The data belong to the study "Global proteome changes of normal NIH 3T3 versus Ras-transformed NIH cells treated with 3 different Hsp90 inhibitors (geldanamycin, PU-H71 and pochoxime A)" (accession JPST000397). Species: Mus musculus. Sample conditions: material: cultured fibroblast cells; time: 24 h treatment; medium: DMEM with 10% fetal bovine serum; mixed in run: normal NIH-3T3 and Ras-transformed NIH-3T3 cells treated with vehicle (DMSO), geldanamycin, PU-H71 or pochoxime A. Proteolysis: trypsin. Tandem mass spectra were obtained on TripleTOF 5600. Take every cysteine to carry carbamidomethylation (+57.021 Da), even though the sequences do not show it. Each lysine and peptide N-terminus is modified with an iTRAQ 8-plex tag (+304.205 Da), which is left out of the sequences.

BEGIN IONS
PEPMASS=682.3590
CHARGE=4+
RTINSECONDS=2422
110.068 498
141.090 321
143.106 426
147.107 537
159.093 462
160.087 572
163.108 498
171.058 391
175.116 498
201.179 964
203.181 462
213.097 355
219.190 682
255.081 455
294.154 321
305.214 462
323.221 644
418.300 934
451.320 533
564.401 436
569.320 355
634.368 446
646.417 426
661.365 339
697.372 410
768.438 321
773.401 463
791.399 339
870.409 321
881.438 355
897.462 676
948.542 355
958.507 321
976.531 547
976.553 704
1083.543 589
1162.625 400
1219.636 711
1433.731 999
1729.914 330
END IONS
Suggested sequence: RIDSAEWGVDLPSVEAQLGSHR (0.90)
Monoisotopic mass: 2725.4090 Da; Matched intensity: 37%; Backbone bonds with an ion: 9 of 21; Protein match: Plectin (Plec, Q9QXS1); Organism: Mus musculus; Precursor neutral mass: 2725.407 Da; Order not shown by the fragments: R1-E6, V9-D10, L11-P12, S13-V14, E15-A16, L18-H21
Interpreted peaks: 110.07 = imm H; 159.09 = imm W; 175.12 = y1; 305.21 = whole tag; 569.32 = y5; 697.37 = y6; 897.46 = y8; 948.54 = a6; 958.51 = b6-H2O; 976.53 = b6; 1083.54 = y10; 1162.63 = b7; 1219.64 = b8; 1433.73 = b10